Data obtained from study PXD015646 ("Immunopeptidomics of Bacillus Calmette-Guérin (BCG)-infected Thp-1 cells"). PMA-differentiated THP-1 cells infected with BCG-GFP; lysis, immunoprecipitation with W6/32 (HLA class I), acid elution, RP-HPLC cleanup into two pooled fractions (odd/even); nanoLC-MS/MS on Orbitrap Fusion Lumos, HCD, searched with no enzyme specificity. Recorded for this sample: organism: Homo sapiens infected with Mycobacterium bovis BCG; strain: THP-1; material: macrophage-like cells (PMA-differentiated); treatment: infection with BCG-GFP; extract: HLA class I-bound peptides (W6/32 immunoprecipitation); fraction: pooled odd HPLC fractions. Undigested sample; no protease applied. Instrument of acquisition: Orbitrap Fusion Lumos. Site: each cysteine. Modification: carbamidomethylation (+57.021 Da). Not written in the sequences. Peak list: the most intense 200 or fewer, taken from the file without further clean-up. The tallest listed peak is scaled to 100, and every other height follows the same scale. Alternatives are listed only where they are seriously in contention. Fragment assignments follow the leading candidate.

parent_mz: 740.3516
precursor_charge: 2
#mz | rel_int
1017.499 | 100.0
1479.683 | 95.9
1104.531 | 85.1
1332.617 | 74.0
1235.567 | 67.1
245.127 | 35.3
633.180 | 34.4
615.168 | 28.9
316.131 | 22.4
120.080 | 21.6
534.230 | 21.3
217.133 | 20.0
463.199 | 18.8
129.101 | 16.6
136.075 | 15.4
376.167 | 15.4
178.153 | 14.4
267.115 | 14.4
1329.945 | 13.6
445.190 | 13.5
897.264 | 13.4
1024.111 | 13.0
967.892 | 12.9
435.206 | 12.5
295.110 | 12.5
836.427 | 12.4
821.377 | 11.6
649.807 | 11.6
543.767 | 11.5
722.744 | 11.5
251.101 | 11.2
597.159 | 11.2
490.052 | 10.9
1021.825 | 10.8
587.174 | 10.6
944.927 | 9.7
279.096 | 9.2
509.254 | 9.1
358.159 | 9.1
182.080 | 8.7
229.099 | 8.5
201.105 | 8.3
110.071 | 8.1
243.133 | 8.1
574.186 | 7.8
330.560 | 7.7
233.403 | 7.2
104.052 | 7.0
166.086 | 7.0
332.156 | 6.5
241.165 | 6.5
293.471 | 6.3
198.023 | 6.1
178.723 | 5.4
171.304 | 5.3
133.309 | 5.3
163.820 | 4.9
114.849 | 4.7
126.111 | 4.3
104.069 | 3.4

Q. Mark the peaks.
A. 1017.50 y10 | 1479.68 p | 1104.53 y11 | 1332.62 y13 | 1235.57 y12 | 245.13 b2 | 316.13 internal PMS | 120.08 imm(F) | 534.23 y5 | 217.13 a2 | 463.20 b4 | 136.08 imm(Y) | 376.17 b3 | 445.19 b4-H2O | 435.21 a4 | 821.38 y8 | 649.81 b13²⁺ | 543.77 y11-H2O²⁺ | 509.25 y10²⁺ | 358.16 b3-H2O | 182.08 y1 | 229.10 internal PM | 201.11 internal PM-CO | 110.07 imm(H) | 104.05 imm(M)

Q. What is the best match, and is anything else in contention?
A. FPMSPVTSVHGGTY - high